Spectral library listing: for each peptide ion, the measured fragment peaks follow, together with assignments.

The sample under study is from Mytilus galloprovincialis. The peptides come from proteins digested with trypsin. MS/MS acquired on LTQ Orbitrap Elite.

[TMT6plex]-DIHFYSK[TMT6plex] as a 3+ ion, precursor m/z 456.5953
* 1374.266 <1>
* 1349.560 <1>
* 773.442 <12> [y4]
* 742.408 <2> [b4]
* 714.410 <2> [a4]
* 626.371 <34> [y3]
* 625.369 <1>
* 608.357 <1> [y3-H2O]
* 595.340 <35> [b3]
* 567.345 <32> [a3]
* 463.308 <45> [y2]
* 462.303 <2>
* 458.281 <83> [b2]
* 445.303 <3>
* 443.306 <2>
* 430.286 <47> [a2]
* 429.282 <1>
* 428.343 <4>
* 376.276 <18> [y1]
* 362.224 <2>
* 351.311 <2>
* 345.197 <100> [b1]
* 344.195 <4>
* 343.254 <36>
* 342.270 <4>
* 315.260 <20>
* 285.135 <1> [internal-HF]
* 283.144 <4>
* 276.179 <1>
* 273.212 <11>
* 259.275 <20>
* 259.262 <29>
* 257.255 <24>
* 257.140 <2> [internal-HF-CO]
* 255.261 <21>
* 255.248 <24>
* 253.254 <25>
* 251.248 <23>
* 251.151 <1> [internal-IH]
* 248.181 <1>
* 234.145 <1>
* 234.124 <1>
* 230.170 <38> [cleaved tag]
* 207.113 <2>
* 188.160 <2>
* 186.153 <2>
* 175.157 <1>
* 173.150 <3>
* 166.061 <2>
* 136.076 <18> [Imm-Y]
* 120.081 <71> [Imm-F]
* 110.071 <97> [Imm-H]
Assignment confidence: 99%

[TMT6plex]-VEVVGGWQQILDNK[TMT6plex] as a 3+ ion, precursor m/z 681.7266
* 1875.775 <6>
* 1603.298 <4>
* 1598.033 <6>
* 1540.820 <4>
* 1514.031 <4>
* 1455.856 <4>
* 1278.439 <5>
* 1207.869 <4>
* 1175.381 <3>
* 1084.594 <8> [b8]
* 1080.141 <3>
* 1037.405 <4>
* 1016.523 <3>
* 959.562 <5>
* 956.538 <22> [b7]
* 955.538 <3>
* 928.545 <31> [a7]
* 927.546 <4>
* 894.361 <5>
* 831.513 <22> [y5]
* 812.709 <4>
* 792.441 <4>
* 770.461 <100> [b6]
* 749.621 <3>
* 742.465 <5> [a6]
* 718.430 <62> [y4]
* 713.440 <36> [b5]
* 656.417 <38> [b4]
* 618.361 <4>
* 605.346 <47> [y3]
* 557.350 <57> [b3]
* 529.355 <11> [a3]
* 490.319 <38> [y2]
* 458.281 <42> [b2]
* 376.368 <34>
* 376.275 <13> [y1]
* 330.271 <4>
* 329.239 <17> [b1]
* 315.145 <4> [internal-WQ]
* 301.243 <6> [a1]
* 298.119 <4>
* 279.933 <3>
* 259.274 <29>
* 259.262 <21>
* 259.122 <18>
* 257.267 <18>
* 257.255 <30>
* 257.124 <4> [internal-QQ]
* 255.249 <22>
* 253.254 <27>
* 253.241 <23>
* 244.108 <7> [internal-GW]
* 240.098 <8>
* 239.114 <7>
* 230.170 <48> [cleaved tag]
* 216.113 <5> [internal-GW-CO]
* 214.155 <5>
* 204.113 <4>
* 187.086 <14>
* 170.060 <5>
* 159.092 <88> [Imm-W]
* 146.092 <5>
* 132.081 <7>
* 101.070 <13> [Imm-Q]
Assignment confidence: 99%

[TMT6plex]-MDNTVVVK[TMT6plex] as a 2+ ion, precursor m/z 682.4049
* 1363.805 <9> [parent]
* 1208.677 <12>
* 1205.655 <7>
* 1134.622 <2>
* 1124.368 <2>
* 1117.616 <2>
* 1003.592 <3> [y7]
* 988.522 <4>
* 889.464 <18> [b6]
* 888.565 <3> [y6]
* 876.428 <3>
* 861.461 <3>
* 812.152 <2>
* 796.792 <2>
* 790.397 <22> [b5]
* 762.401 <7> [a5]
* 754.422 <2>
* 748.386 <2>
* 746.366 <2>
* 691.328 <25> [b4]
* 673.478 <6> [y4]
* 673.315 <3> [b4-H2O]
* 663.333 <10> [a4]
* 647.298 <3>
* 617.341 <2>
* 591.364 <2>
* 590.279 <9> [b3]
* 586.337 <2>
* 574.412 <13> [y3]
* 562.282 <2> [a3]
* 476.237 <15> [b2]
* 475.344 <10> [y2]
* 463.308 <4>
* 445.770 <19>
* 412.182 <2>
* 404.251 <3>
* 378.236 <2>
* 376.276 <23> [y1]
* 361.210 <5> [b1]
* 351.311 <3>
* 333.216 <4> [a1]
* 331.124 <2> [internal-DNT]
* 313.114 <2> [internal-DNT-H2O]
* 309.244 <2>
* 273.212 <2>
* 261.268 <68>
* 259.274 <39>
* 259.262 <55>
* 257.255 <75>
* 253.254 <100>
* 251.247 <59>
* 248.180 <5>
* 230.170 <67> [cleaved tag]
* 230.077 <2>
* 229.167 <2>
* 216.098 <2>
* 188.159 <5>
* 186.153 <5>
* 175.156 <2>
* 175.119 <2>
* 173.150 <5>
* 156.123 <2>
* 136.076 <4>
* 110.071 <5>
Assignment confidence: 99%

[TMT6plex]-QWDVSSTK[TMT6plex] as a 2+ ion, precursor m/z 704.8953
* 1408.776 <6> [parent]
* 1254.665 <8>
* 1253.666 <1>
* 1251.660 <7>
* 1051.563 <4> [y7]
* 865.485 <5> [y6]
* 845.436 <3> [b5]
* 758.403 <4> [b4]
* 750.455 <10> [y5]
* 659.335 <30> [b3]
* 651.388 <10> [y4]
* 587.349 <2>
* 564.355 <5> [y3]
* 544.307 <4> [b2]
* 516.313 <3> [a2]
* 477.323 <4> [y2]
* 376.276 <8> [y1]
* 358.229 <19> [b1]
* 351.312 <4>
* 330.234 <12> [a1]
* 302.114 <3>
* 261.269 <39>
* 259.274 <12>
* 259.261 <39>
* 257.255 <44>
* 253.254 <100>
* 253.242 <30>
* 248.181 <2>
* 247.197 <3>
* 230.170 <50> [cleaved tag]
* 188.160 <3>
* 186.153 <5>
* 175.156 <2>
* 173.150 <5>
* 159.092 <2> [Imm-W]
Assignment confidence: 99%